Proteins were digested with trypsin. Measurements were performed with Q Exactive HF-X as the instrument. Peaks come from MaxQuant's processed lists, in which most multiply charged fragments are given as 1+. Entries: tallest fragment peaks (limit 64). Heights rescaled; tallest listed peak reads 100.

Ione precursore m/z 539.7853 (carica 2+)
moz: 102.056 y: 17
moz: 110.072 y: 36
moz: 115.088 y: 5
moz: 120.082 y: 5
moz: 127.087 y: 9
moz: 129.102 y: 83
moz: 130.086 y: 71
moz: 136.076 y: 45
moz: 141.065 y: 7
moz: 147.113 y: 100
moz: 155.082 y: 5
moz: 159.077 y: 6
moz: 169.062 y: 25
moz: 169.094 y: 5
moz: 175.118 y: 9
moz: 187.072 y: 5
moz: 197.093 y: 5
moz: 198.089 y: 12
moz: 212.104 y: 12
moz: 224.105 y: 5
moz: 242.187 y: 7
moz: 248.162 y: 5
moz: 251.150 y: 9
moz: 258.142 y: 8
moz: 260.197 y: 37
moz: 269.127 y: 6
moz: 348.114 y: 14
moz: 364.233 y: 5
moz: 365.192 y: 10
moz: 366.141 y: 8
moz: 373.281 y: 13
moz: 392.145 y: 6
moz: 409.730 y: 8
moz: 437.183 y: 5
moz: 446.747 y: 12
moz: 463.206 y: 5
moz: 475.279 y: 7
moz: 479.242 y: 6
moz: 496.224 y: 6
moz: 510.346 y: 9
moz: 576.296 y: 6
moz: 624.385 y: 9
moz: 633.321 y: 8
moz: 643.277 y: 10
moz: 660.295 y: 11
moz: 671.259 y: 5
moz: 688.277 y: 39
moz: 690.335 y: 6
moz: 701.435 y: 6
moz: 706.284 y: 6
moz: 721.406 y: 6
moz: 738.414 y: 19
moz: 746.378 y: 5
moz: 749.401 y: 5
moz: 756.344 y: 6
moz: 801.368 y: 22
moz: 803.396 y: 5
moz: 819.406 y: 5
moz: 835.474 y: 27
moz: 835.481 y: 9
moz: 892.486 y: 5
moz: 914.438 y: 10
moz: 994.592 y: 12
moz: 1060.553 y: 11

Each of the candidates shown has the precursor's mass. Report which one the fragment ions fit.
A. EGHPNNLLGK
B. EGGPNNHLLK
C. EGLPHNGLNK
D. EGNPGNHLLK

Candidate B, EGGPNNHLLK. Matched b and y ions: 4 for A, 11 for B, 4 for C and 9 for D.

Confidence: 0.99
Marked peaks: y1 at 147.113, y2 at 260.197, y3 at 373.281, y4 at 510.346, y5 at 624.385, y6 at 738.414, y7 at 835.481, y8 at 892.486, y8²⁺ at 446.747, b2 at 187.072, b7 at 706.284, y1-H2O at 129.102, y1-NH3 at 130.086, y2-H2O at 242.187, y6-NH3 at 721.406, y7-NH3²⁺ at 409.730, b2-H2O at 169.062, b5-H2O at 437.183, b7-H2O at 688.277, b8-H2O at 801.368, b9-H2O at 914.438, a1 at 102.056, a2 at 159.077, GP-CO internal at 127.087, GP internal at 155.082, PN internal at 212.104, HL internal at 251.150, GPN internal at 269.127, HLL internal at 364.233, NHL internal at 365.192, PNNH internal at 463.206, imm(H) at 110.072